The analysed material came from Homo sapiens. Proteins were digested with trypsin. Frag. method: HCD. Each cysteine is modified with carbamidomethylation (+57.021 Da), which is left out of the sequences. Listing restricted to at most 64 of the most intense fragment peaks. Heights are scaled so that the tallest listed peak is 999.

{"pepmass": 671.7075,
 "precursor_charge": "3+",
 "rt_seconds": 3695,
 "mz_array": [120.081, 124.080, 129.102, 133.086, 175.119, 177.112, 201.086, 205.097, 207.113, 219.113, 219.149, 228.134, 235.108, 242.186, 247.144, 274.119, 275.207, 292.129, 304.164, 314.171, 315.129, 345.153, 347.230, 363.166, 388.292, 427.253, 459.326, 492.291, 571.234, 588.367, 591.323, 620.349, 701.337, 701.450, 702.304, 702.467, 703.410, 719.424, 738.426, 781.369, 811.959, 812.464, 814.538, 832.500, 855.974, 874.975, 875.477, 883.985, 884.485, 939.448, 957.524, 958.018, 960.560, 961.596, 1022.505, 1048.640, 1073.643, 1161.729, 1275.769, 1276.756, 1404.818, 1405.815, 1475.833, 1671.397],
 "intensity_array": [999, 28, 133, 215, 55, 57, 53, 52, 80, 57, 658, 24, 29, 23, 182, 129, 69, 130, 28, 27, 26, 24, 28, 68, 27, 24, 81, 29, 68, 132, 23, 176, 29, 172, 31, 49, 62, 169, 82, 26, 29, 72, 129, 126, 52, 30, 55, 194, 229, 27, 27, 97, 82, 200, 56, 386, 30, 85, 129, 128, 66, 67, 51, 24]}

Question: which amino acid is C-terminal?
K = lysine.

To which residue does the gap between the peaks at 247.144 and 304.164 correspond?
Delta = 57.020; match: glycine (G) (residue mass 57.021).

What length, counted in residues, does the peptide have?
The peptide is 18 residues long.

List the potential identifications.
VFGSFAENLSFLLEALKK
Confidence: 0.99

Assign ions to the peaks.
mz,ion
120.081,F immonium
219.149,a2
1048.640,y9
884.485,y16²⁺ M+1
961.596,y8
883.985,y16²⁺
247.144,b2
701.450,y6
129.102,y1-H2O
588.367,y5
292.129,internal-FGS
814.538,y7
1275.769,y11
274.119,internal-FGS-H2O
1161.729,y10
738.426,y13²⁺
459.326,y4
207.113,internal-SF-CO
275.207,y2
363.166,internal-GSFA
1405.815,y12 M+1
1404.818,y12
219.113,internal-FA
875.477,y16-NH3²⁺
201.086,internal-AE
205.097,internal-FG
1475.833,y13
874.975,y16-H2O²⁺
811.959,y14²⁺
235.108,internal-SF
304.164,b3
388.292,y3
314.171,internal-LEA
957.524,y17²⁺
315.129,internal-AEN
228.134,internal-NL
427.253,internal-LLEA
242.186,internal-LK

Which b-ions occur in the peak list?
b2 and b3.

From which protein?
Origin recognition complex subunit 4 (ORC4, O43929), residues 128 to 145.